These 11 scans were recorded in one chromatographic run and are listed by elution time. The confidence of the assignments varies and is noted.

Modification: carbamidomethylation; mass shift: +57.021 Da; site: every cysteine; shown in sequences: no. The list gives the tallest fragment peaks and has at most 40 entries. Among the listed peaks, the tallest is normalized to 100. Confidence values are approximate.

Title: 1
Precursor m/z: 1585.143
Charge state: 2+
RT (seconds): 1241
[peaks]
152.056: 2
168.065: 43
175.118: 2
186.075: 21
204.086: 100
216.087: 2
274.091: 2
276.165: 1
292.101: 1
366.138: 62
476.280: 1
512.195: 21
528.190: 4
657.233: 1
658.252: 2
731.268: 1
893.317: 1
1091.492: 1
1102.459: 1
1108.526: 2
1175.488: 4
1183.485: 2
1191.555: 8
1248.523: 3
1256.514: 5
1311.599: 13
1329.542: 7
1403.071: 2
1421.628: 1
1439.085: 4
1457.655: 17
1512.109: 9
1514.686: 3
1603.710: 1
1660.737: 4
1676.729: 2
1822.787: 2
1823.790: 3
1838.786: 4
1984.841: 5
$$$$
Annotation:
| m/z | ion |
|---|---|
| 175.118 | y1 |
| 276.165 | y2 |
| 476.280 | y4 |
| 168.065 | HexNAc-2H2O |
| 186.075 | HexNAc-H2O |
| 204.086 | HexNAc |
| 274.091 | NeuAc-H2O |
| 292.101 | NeuAc |
| 366.138 | HexHexNAc |
| 512.195 | HexHexNAcFuc |
| 528.190 | Hex2HexNAc |
| 657.233 | HexHexNAcNeuAc |
| 1108.526 | Y0 |
| 1311.599 | Y1 |
| 1457.655 | Y1+Fuc |
| 1514.686 | Y2 |
| 1660.737 | Y2+Fuc |
| 1676.729 | Y3 |
| 1838.786 | Y4 |
Ranking:
  GCMAN[Glycan:HexNAc4Hex5Fuc1NeuAc1]VTVTR at M+1	fairly high
Modifications: an N-glycan of composition HexNAc4Hex5Fuc1NeuAc1 on N5
Cleavages seen: 3 of 9
Observed mass: 3168.271 Da (M+1 peak)
Residues the ladder does not order: G1-V6, T7-V8

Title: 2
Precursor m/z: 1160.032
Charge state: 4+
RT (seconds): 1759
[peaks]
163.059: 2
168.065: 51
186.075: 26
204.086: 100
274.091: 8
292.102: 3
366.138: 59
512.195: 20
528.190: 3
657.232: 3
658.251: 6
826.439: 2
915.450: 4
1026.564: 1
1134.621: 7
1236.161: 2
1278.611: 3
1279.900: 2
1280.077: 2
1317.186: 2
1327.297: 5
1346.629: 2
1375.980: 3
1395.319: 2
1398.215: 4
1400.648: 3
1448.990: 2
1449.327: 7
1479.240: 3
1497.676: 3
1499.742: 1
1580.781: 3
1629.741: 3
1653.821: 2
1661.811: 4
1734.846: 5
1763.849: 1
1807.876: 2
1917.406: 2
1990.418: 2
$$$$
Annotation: -
Ranking: unidentified
Observed mass: 4636.099 Da

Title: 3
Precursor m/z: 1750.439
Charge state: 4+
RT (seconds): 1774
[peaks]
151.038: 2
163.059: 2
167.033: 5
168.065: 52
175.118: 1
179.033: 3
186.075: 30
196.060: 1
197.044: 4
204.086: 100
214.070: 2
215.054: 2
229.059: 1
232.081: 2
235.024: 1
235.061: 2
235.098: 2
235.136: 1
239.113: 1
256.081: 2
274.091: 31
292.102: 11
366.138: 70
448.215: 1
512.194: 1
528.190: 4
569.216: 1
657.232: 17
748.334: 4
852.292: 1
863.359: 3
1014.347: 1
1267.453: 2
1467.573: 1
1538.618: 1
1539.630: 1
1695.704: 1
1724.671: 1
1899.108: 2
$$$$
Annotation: -
Ranking: unidentified
Observed mass: 6997.727 Da

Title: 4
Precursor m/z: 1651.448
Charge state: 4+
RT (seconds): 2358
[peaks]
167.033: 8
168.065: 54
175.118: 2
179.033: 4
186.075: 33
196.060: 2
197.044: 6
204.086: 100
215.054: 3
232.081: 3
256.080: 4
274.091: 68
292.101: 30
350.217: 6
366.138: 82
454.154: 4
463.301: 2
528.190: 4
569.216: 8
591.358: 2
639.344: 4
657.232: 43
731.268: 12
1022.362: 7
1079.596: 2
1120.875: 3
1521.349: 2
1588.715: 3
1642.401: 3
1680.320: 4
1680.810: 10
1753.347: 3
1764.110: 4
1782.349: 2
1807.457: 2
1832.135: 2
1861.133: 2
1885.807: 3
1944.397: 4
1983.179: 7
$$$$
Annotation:
| m/z | ion |
|---|---|
| 175.118 | y1 |
| 639.344 | y5 |
| 350.217 | b3 |
| 463.301 | b4 |
| 591.358 | b5 |
| 1079.596 | b9 |
| 168.065 | HexNAc-2H2O |
| 186.075 | HexNAc-H2O |
| 204.086 | HexNAc |
| 274.091 | NeuAc-H2O |
| 292.101 | NeuAc |
| 366.138 | HexHexNAc |
| 528.190 | Hex2HexNAc |
| 657.232 | HexHexNAcNeuAc |
| 1680.320 | Y1++ |
| 1753.347 | Y1+Fuc++ |
| 1680.810 | Y1++ M+1 |
Ranking:
  VIHLQFNNIASITDDTFCKANDTSYIR with an N-glycan of about 3446 Da, composition not settled	fairly high
Observed mass: 6601.763 Da

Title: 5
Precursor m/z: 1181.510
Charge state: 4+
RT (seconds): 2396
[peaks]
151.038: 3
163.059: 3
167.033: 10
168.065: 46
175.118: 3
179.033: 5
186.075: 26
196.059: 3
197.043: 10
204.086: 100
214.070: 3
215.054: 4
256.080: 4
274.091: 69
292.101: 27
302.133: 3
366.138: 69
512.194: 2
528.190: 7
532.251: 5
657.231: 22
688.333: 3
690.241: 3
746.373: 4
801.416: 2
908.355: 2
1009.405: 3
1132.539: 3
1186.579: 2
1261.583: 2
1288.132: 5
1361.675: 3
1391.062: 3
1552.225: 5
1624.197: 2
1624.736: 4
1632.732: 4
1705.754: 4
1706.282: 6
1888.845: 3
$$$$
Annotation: -
Ranking: no peptide assigned
Observed mass: 4722.011 Da

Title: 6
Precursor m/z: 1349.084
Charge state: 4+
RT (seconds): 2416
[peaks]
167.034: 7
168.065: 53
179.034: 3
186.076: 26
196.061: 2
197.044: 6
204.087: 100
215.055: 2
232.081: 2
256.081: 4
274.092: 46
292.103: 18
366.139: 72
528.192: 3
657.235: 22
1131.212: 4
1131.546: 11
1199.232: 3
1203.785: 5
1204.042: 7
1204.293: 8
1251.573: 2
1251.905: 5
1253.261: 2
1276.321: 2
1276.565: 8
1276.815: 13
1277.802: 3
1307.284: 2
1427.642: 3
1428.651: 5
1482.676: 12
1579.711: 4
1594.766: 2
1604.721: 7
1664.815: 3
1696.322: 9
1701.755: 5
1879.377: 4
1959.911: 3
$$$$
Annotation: -
Ranking: unknown
Observed mass: 5392.307 Da

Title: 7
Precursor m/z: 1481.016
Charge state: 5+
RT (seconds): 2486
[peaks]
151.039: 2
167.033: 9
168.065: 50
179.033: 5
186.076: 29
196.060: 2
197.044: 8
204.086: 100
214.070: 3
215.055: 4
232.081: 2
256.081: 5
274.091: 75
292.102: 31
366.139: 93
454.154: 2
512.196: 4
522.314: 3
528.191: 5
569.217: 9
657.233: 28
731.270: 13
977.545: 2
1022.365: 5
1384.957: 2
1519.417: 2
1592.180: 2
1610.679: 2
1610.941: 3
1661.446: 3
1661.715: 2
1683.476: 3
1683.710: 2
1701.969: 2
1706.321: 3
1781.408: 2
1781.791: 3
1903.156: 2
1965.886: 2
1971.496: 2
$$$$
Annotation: -
Ranking: unassigned
Observed mass: 7400.044 Da

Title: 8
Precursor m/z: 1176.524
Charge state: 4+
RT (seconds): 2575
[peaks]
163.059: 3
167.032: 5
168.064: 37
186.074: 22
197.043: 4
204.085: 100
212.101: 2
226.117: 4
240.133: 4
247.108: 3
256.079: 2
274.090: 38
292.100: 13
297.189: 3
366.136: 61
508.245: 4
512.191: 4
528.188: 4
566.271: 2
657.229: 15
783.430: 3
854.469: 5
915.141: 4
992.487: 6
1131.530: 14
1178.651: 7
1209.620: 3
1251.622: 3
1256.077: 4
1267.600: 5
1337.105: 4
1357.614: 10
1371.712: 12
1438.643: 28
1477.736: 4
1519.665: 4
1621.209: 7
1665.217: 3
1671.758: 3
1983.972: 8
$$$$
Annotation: -
Ranking: unidentified
Observed mass: 4702.067 Da

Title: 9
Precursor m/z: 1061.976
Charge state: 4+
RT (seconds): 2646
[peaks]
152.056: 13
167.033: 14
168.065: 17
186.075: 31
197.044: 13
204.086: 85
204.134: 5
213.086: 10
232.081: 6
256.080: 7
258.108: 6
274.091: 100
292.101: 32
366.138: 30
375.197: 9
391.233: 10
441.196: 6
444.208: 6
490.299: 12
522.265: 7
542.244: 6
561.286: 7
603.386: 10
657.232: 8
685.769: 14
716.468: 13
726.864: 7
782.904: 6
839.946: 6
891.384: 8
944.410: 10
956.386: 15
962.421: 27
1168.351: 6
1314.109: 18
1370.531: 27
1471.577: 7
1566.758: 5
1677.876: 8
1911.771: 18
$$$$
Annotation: -
Ranking: unidentified
Observed mass: 4243.875 Da

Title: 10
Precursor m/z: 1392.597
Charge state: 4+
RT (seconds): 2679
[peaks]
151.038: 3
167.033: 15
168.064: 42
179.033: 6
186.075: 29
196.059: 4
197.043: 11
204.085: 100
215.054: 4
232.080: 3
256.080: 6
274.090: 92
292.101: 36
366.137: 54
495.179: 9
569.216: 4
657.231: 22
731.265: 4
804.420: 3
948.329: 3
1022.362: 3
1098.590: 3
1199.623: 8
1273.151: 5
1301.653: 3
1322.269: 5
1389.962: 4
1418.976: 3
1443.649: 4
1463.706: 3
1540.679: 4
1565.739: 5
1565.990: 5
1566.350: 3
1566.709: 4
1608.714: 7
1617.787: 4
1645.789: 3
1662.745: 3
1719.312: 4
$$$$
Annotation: -
Ranking: unassigned
Observed mass: 5566.359 Da

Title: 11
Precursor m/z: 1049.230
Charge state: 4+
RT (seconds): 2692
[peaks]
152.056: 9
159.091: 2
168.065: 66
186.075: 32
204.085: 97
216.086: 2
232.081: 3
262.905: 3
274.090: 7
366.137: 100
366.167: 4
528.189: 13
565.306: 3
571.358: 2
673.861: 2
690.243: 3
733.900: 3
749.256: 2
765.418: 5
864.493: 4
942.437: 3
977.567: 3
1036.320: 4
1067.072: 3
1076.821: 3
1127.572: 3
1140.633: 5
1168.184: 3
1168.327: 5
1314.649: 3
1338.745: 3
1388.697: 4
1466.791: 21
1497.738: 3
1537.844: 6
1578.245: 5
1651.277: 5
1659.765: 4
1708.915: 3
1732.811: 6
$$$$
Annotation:
| m/z | ion |
|---|---|
| 565.306 | y5 |
| 765.418 | y7 |
| 864.493 | y8 |
| 977.567 | y9 |
| 1140.633 | y10 |
| 1466.791 | y14 |
| 733.900 | y14++ |
| 1537.844 | y15 |
| 1067.072 | y21-H2O++ |
| 942.437 | b9-NH3 |
| 168.065 | HexNAc-2H2O |
| 186.075 | HexNAc-H2O |
| 204.085 | HexNAc |
| 366.137 | HexHexNAc |
| 528.189 | Hex2HexNAc |
| 1314.649 | Y1++ |
| 1578.245 | Y4++ |
Ranking:
  NCTTLQGLAPGTAYLVTVTAAFR with an N-glycan of about 1769 Da, composition not settled	fairly high
Observed mass: 4192.891 Da

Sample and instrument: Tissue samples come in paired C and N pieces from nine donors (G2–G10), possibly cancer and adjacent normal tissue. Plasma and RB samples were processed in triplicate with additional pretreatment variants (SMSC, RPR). Proteins were subjected to digestion with trypsin. Precursors were fragmented using HCD.